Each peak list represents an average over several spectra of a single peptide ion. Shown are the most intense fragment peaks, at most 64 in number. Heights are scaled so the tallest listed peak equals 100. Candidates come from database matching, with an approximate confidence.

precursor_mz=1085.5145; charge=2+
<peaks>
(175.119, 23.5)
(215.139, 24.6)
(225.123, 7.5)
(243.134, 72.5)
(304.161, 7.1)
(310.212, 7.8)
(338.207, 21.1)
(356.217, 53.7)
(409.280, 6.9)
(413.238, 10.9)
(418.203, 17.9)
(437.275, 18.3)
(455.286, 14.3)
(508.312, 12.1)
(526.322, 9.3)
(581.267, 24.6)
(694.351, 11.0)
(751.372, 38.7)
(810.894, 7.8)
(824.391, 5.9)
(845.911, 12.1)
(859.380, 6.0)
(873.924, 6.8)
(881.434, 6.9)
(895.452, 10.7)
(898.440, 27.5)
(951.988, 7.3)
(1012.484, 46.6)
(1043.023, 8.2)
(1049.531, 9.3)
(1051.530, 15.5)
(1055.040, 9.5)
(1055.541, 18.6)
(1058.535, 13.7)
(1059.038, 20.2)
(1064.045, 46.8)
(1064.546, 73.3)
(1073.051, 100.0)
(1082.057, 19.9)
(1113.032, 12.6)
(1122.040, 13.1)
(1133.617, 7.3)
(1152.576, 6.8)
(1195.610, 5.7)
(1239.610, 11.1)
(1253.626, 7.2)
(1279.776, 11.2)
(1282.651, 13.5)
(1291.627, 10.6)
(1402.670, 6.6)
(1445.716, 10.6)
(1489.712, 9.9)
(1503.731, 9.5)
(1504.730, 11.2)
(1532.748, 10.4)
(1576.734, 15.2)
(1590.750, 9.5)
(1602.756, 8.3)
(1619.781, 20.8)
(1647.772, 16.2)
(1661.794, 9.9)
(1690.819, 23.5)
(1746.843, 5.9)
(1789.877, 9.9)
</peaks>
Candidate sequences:
1. ELIVASSY(ph)SKNFGLYNER, probability 30%
2. ELIVASSYS(ph)KNFGLYNER, probability 25%
3. ELIVASS(ph)YSKNFGLYNER, probability 25%
4. ELIVAS(ph)SYSKNFGLYNER, probability 15%
Positional isomers that this scan does not fully resolve.
From protein: Aspartate aminotransferase (aspC, P00509) | Protein positions: 237-254 | Species: Escherichia coli
Matched peaks (best match):
175.119 → y1
215.139 → a2
225.123 → b2-18
243.134 → b2
304.161 → y2
338.207 → b3-18
356.217 → b3
418.203 → y3
437.275 → b4-18
455.286 → b4
508.312 → b5-18
526.322 → b5
581.267 → y4
694.351 → y5
751.372 → y6
898.440 → y7
1012.484 → y8

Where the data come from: This sample is of Escherichia coli origin. The fragments were produced by HCD.